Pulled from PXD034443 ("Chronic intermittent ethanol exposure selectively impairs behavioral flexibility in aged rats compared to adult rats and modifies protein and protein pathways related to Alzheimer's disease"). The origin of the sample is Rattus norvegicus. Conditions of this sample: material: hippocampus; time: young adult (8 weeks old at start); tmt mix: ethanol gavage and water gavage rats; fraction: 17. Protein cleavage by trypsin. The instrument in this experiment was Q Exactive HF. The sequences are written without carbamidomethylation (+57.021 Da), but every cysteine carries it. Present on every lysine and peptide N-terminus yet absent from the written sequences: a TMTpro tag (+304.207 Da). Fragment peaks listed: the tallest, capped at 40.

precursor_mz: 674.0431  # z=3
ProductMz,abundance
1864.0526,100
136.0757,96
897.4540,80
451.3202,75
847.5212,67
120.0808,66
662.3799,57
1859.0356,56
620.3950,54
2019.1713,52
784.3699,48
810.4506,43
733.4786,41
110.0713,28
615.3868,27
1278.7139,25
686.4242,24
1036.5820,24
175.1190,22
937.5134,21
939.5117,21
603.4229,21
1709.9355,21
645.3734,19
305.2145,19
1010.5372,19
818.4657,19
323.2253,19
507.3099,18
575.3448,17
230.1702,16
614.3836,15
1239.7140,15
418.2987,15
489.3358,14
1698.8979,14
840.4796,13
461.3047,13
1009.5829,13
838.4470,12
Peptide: TTLLNYILTEQHNR
Confidence: very strong
PTMs: only the fixed ones; Formula: C83[13C]7H147N23[15N]2O27; Share of listed intensity explained: 37%; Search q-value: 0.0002; Stretches of unproven order: T1-T2, T9-N13
Matched peaks:
- 175.1190: y1
- 784.3699: y6
- 897.4540: y7
- 1010.5372: y8
- 507.3099: b2
- 620.3950: b3
- 733.4786: b4
- 847.5212: b5
- 110.0713: H immonium
- 136.0757: Y immonium
- 305.2145: whole tag